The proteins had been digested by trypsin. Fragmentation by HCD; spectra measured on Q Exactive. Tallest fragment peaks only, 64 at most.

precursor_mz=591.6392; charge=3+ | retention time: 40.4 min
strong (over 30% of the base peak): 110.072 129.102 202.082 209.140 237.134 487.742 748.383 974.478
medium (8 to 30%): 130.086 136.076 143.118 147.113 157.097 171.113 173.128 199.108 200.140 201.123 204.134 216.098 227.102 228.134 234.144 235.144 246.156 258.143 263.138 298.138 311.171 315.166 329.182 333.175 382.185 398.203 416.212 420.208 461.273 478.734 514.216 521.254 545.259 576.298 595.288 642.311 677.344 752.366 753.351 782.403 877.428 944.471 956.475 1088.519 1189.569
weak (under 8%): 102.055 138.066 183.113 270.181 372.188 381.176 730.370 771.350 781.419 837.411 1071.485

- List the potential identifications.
  VGISNLTNPEATDKEGK (99%)

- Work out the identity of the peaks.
  imm E (102.055), a2 (129.102), y1-NH3 (130.086), int(GI-CO) (143.118), y1 (147.113), b2 (157.097), int(GI) (171.113), int(IS-CO) (173.128), int(IS-H2O) (183.113), int(PE-CO) (199.108), int(NL-CO) (200.140), int(IS) (201.123), int(SN) (202.082), y2 (204.134), int(TN) (216.098), int(PE) (227.102), int(NL) (228.134), int(KE) (258.143), b3 (270.181), int(PEA) (298.138), int(NLT-H2O) (311.171), y3-H2O (315.166), int(NLT) (329.182), y3 (333.175), int(GISN) (372.188), int(SNLT) (416.212), y4 (461.273), y9-H2O^2 (478.734), y9^2 (487.742), int(PEATD) (514.216), y5 (576.298), y11^2 (595.288), int(PEATDK) (642.311), y6 (677.344), y7-H2O (730.370), y7 (748.383), y14^2 (752.366), b8-H2O (781.419), b8-NH3 (782.403), y8 (877.428), y9-H2O (956.475), y9 (974.478), y10-NH3 (1071.485), y10 (1088.519), y11 (1189.569)

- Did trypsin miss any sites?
  1, after K14.

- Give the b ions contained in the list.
  b2 and b3.